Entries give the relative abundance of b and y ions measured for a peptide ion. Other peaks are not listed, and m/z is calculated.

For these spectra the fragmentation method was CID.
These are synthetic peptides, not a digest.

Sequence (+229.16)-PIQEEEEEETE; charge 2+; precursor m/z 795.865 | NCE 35
249.11 24 = y2, 378.15 9 = y3, 440.31 6 = b2, 507.19 12 = y4, 568.37 15 = b3, 636.24 12 = y5, 697.41 21 = b4, 765.28 36 = y6, 826.45 36 = b5, 894.32 6 = y7,
955.49 58 = b6, 1023.36 6 = y8, 1084.54 82 = b7, 1213.58 64 = b8, 1342.62 100 = b9

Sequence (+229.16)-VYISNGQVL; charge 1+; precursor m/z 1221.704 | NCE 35
492.30 18 = b2, 605.39 24 = b3, 692.42 13 = b4, 806.46 15 = b5, 863.48 13 = b6, 893.47 3 = y8, 991.54 78 = b7, 1090.61 100 = b8

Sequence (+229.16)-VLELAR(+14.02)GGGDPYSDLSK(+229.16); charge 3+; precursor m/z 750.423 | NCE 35
329.24 2 = b1, 376.28 2 = y1, 442.32 1 = b2, 463.31 5 = y2, 519.79 1 = y7^2, 548.84 2 = b9^2, 571.37 4 = b3, 576.39 10 = y3, 577.30 3 = y8^2, 605.81 2 = y9^2,
606.35 100 = b10^2, 684.45 2 = b4, 691.42 2 = y4, 736.41 2 = b12^2, 755.49 1 = b5, 778.45 2 = y5, 779.92 1 = b13^2, 837.44 13 = b14^2, 839.95 2 = y14^2, 893.98 2 = b15^2,
937.50 1 = b16^2, 941.51 1 = y6, 961.02 3 = y16^2, 982.62 5 = b7, 1038.57 56 = y7, 1039.65 30 = b8, 1211.69 2 = b10

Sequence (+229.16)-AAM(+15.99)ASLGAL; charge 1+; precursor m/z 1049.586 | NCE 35
301.21 2 = b1, 372.24 7 = b2, 519.28 9 = b3, 590.32 13 = b4, 677.35 25 = b5, 678.35 2 = y7, 749.39 2 = y8, 790.43 50 = b6, 847.45 37 = b7, 918.49 100 = b8

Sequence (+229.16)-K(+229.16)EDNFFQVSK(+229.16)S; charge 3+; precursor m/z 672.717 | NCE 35
294.22 2 = b1^2, 358.74 10 = b2^2, 416.25 65 = b3^2, 463.31 13 = y2, 473.27 25 = b4^2, 536.31 2 = y7^2, 546.81 44 = b5^2, 550.34 60 = y3, 587.43 38 = b1, 593.33 6 = y8^2,
620.34 100 = b6^2, 649.41 44 = y4, 650.84 48 = y9^2, 684.37 77 = b7^2, 716.47 2 = b2, 733.91 44 = b8^2, 777.47 37 = y5, 831.50 6 = b3, 924.54 13 = y6, 945.54 6 = b4,
1071.60 4 = y7, 1092.61 4 = b5, 1185.65 19 = y8, 1239.68 4 = b6

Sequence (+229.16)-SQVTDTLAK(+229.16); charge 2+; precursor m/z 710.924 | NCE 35
317.20 10 = b1, 331.23 7 = y4^2, 376.28 34 = y1, 388.74 1 = y5^2, 445.26 24 = b2, 447.31 25 = y2, 544.33 29 = b3, 560.40 15 = y3, 645.38 14 = b4, 661.44 99 = y4,
760.40 100 = b5, 776.47 18 = y5, 861.45 17 = b6, 877.52 49 = y6, 974.54 22 = b7, 976.59 19 = y7, 1045.57 26 = b8, 1104.65 9 = y8

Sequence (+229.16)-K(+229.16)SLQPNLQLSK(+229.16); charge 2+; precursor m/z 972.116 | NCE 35
376.28 12 = y1, 463.31 19 = y2, 506.83 1 = b5^2, 563.85 3 = b6^2, 576.39 20 = y3, 587.43 28 = b1, 620.39 3 = b7^2, 674.46 13 = b2, 684.42 16 = b8^2, 704.45 11 = y4,
740.97 7 = b9^2, 784.48 8 = b10^2, 787.54 20 = b3, 817.53 8 = y5, 915.60 87 = b4, 931.58 6 = y6, 1028.63 100 = y7, 1126.70 13 = b6, 1156.69 11 = y8, 1239.78 16 = b7,
1269.77 12 = y9, 1356.80 36 = y10, 1367.84 18 = b8, 1480.93 21 = b9, 1567.96 12 = b10

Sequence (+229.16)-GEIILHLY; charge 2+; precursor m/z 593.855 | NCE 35
295.17 3 = y2, 416.23 1 = b2, 432.22 6 = y3, 446.78 100 = b6^2, 503.32 58 = b7^2, 529.32 3 = b3, 545.31 2 = y4, 642.40 13 = b4, 755.49 50 = b5, 892.55 7 = b6

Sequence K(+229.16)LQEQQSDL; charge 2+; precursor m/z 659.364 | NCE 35
247.13 2 = y2, 334.16 5 = y3, 364.73 2 = b4^2, 428.76 3 = b5^2, 462.22 8 = y4, 471.35 18 = b2, 492.79 24 = b6^2, 536.30 40 = b7^2, 590.28 10 = y5, 593.82 100 = b8^2,
599.41 27 = b3, 719.32 6 = y6, 728.45 23 = b4, 847.38 7 = y7, 856.51 26 = b5, 984.57 15 = b6, 1071.60 1 = b7

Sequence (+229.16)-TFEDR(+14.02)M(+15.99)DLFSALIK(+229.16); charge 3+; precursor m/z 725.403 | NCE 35
245.18 2 = y2^2, 301.73 3 = y3^2, 331.22 8 = b1, 376.28 48 = y1, 446.74 10 = b5^2, 478.29 7 = b2, 489.36 56 = y2, 520.26 13 = b6^2, 577.77 100 = b7^2, 602.44 45 = y3,
607.33 52 = b3, 634.31 12 = b8^2, 673.48 34 = y4, 707.85 37 = b9^2, 751.36 5 = b10^2, 760.51 33 = y5, 784.44 54 = y11^2, 786.88 34 = b11^2, 843.42 90 = b12^2, 848.96 5 = y12^2,
892.47 6 = b5, 899.97 35 = b13^2, 907.58 23 = y6, 922.49 10 = y13^2, 1020.67 67 = y7, 1135.69 3 = y8, 1154.53 2 = b7, 1267.62 2 = b8, 1414.69 1 = b9

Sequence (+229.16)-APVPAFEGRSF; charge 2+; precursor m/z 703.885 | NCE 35
253.12 1 = y2, 301.21 33 = b1, 398.26 4 = b2, 455.72 2 = y8^2, 466.24 27 = y4, 497.33 22 = b3, 577.83 24 = b9^2, 595.28 1 = y5, 621.35 8 = b10^2, 665.42 7 = b5,
742.35 3 = y6, 812.49 7 = b6, 813.39 3 = y7, 910.44 29 = y8, 941.53 31 = b7, 998.55 3 = b8, 1009.51 2 = y9, 1106.56 100 = y10

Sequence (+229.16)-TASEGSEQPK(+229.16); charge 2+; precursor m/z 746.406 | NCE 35
331.22 11 = b1, 376.28 17 = y1, 402.26 14 = b2, 409.23 2 = y5^2, 473.33 100 = y2, 489.29 11 = b3, 502.27 1 = y7^2, 581.30 2 = y9^2, 601.39 12 = y3, 618.33 36 = b4,
675.35 11 = b5, 730.43 12 = y4, 762.38 9 = b6, 817.46 9 = y5, 874.48 37 = y6, 891.43 35 = b7, 1003.53 9 = y7, 1019.48 69 = b8, 1090.56 22 = y8, 1116.54 6 = b9,
1161.59 22 = y9

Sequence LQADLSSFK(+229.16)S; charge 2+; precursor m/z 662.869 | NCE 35
242.15 9 = b2, 313.19 3 = b3, 392.72 1 = y5^2, 428.21 8 = b4, 449.27 1 = y6^2, 463.31 19 = y2, 506.78 5 = y7^2, 541.30 18 = b5, 542.30 12 = y8^2, 606.33 4 = y9^2,
610.38 100 = y3, 628.33 46 = b6, 697.41 21 = y4, 715.36 5 = b7, 784.44 22 = y5, 862.43 4 = b8, 897.52 3 = y6, 1012.55 4 = y7, 1083.59 6 = y8